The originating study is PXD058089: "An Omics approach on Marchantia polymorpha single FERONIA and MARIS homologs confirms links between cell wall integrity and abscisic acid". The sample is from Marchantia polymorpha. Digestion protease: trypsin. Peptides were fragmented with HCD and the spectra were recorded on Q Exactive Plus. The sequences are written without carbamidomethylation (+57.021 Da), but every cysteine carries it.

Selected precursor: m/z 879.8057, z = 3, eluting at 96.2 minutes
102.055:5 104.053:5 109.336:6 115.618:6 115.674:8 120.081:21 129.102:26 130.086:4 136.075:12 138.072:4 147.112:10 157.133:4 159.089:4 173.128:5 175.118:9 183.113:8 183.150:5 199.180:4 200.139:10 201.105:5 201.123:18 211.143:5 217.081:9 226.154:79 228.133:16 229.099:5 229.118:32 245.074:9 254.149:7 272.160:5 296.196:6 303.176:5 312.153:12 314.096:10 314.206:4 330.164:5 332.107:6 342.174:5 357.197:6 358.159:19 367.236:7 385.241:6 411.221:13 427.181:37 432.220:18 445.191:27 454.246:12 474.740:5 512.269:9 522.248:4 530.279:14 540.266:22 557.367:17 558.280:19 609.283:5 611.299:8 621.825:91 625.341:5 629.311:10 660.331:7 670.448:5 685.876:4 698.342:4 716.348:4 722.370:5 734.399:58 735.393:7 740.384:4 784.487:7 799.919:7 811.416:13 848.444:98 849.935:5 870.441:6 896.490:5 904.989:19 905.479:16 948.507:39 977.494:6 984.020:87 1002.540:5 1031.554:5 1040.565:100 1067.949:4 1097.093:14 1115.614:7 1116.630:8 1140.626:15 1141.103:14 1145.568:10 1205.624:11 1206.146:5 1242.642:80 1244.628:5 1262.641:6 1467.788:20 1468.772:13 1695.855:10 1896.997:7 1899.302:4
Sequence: LDESIIASLPMPKPPAGFILDEAGR
Conf.: 0.99
Modifications: none | Calculated mass: 2636.3884 Da | Precursor mass error: +2.6 ppm | Bond coverage: 18 of 24 | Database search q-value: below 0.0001 | Order taken from the database: P14-A16, G17-I19, L20-D21, A23-G24
Fragment annotation:
| m/z | ion |
|---|---|
| 1040.565 | y20++ |
| 848.444 | y16++ |
| 621.825 | y12++ |
| 984.020 | y19++ |
| 1242.642 | y12 |
| 226.154 | PK internal |
| 734.399 | y14++ |
| 948.507 | y18++ |
| 427.181 | b4-H2O |
| 229.118 | b2 |
| 445.191 | b4 |
| 540.266 | b5-H2O |
| 120.081 | immonium F |
| 1467.788 | y14 |
| 904.989 | y17++ |
| 558.280 | b5 |
| 358.159 | b3 |
| 201.123 | a2 |
| 432.220 | y4 |
| 1140.626 | y22++ |
| 1097.093 | y21++ |
| 530.279 | a5 |
| 811.416 | b8-H2O |
| 454.246 | PMPK internal |
| 314.096 | DES-H2O internal |
| 175.118 | y1 |
| 245.074 | DE internal |
| 217.081 | ES internal |
| 660.331 | y6 |
| 254.149 | IAS-H2O internal |
| 799.919 | y15++ |
| 977.494 | y9 |
| 1262.641 | y24++ |
| 296.196 | SII-H2O internal |
| 385.241 | SIIA internal |
| 357.197 | MPK internal |
| 332.107 | DES internal |
| 229.099 | PM internal |
| 102.055 | immonium E |
| 183.150 | LP-CO internal |
| 201.105 | PM-CO internal |
| 211.143 | LP internal |
| 1031.554 | y20-H2O++ |
| 330.164 | a3 |
| 303.176 | y3 |
| 104.053 | immonium M |
| 272.160 | IAS internal |
| 685.876 | y13++ |
| 314.206 | SII internal |